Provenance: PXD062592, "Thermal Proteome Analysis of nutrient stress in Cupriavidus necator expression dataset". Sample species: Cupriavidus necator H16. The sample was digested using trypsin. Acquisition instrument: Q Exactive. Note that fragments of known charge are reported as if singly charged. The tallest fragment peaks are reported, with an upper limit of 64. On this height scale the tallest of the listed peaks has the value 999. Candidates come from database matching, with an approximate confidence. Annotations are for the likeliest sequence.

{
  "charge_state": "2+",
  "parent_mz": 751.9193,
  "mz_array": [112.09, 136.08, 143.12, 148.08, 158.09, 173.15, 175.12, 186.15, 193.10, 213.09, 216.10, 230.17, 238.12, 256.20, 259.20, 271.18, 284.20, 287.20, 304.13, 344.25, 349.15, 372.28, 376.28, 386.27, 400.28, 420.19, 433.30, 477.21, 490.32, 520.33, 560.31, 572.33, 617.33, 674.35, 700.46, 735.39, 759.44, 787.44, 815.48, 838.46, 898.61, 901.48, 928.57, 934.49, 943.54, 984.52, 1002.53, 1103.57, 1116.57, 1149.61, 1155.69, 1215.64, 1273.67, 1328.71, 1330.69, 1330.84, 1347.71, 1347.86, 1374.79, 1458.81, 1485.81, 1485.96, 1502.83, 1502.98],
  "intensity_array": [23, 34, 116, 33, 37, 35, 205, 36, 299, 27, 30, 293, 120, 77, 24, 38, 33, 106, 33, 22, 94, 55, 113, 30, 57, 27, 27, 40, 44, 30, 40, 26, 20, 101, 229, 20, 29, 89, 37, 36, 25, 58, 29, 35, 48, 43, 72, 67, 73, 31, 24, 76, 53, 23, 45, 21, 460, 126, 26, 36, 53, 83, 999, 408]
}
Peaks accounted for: {"y(1)+ +R": 175.12, "y(9)+": 943.54, "y(10)+ +C(+57.02)": 1103.57, "b(1)+ +(+229.16)-G": 287.20, "b(2)+ +L": 400.28, "b(3)+ +C(+57.02)": 560.31, "b(4)+ +G": 617.33, "b(5)+ +G": 674.35, "b(6)+ +L": 787.44, "b(7)+ +N": 901.48, "b(8)+ +T": 1002.53, "b(9)+ +N": 1116.57, "b(10)+ +V": 1215.64, "y(1)-NH3+": 158.09, "y(2)-NH3+": 271.18, "b(8)-H2O+": 984.52, "a(1)+": 259.20, "a(2)+": 372.28, "a(6)+": 759.44, "precursor+": 1502.83, "imm(R-NH3)": 112.09, "intact tag": 230.17}
Top hit: (+229.16)-GLC(+57.02)GGLNTNVLR (almost certain, 99%)
Mods: a TMT 6/10/11-plex tag on the N-terminus and carbamidomethylation on C3; Molecular formula: C60[13C]4H112N19[15N]O19S; Calculated mass: 1501.8238 Da; Precursor error: +0.2 ppm; Explained intensity: 45%; Backbone bonds with an ion: 11 of 11; Protein match: ATP synthase gamma chain (atpG, Q0K5M6); Organism: Cupriavidus necator; Order taken from the database: none